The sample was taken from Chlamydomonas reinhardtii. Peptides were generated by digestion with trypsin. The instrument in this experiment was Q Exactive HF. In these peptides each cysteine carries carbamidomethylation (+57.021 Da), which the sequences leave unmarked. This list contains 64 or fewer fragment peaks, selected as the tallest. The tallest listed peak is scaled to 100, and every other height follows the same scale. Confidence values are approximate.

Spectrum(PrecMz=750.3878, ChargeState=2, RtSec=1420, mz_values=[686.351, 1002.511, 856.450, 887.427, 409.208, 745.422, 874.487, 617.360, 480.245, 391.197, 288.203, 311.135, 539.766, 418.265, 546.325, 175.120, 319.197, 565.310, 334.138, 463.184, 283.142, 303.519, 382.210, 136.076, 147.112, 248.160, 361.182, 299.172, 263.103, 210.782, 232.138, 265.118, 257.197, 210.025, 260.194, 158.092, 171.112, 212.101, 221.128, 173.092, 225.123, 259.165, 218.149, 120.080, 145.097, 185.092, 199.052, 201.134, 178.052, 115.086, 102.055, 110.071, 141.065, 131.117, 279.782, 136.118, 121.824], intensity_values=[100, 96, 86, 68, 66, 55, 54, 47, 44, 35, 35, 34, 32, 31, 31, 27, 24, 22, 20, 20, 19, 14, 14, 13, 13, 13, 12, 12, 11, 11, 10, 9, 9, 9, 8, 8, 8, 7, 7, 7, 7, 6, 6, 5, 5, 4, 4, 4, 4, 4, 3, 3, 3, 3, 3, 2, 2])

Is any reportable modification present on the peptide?
Yes, list cyclisation to pyroglutamate on the N-terminus.

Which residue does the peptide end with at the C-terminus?
Lysine, i.e. K.

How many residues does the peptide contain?
A total of 14 residues.

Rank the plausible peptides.
(pyro)-QLTTAEQQAQVATK 0.99

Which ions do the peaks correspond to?
ion	m/z
y1	147.112
y2	248.160
y3	319.197
y4	418.265
y5	546.325
y6	617.360
y7	745.422
y9	1002.511
b2	225.123
y8-NH3	856.450
b4-H2O	409.208
b5-H2O	480.245
internal-TA-CO	145.097
internal-VA	171.112
internal-TA	173.092
internal-AQV	299.172
E immonium	102.055

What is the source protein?
Uncharacterized protein (CHLRE_07g341100v5, A0A2K3DKP4), residues 48 to 61.

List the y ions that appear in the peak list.
y1, y2, y3, y4, y5, y6, y7 and y9.

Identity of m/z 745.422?
For m/z 745.422, the assignment is y7: the last 7 residues (QAQVATK), charge 1+.

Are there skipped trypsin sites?
It has none.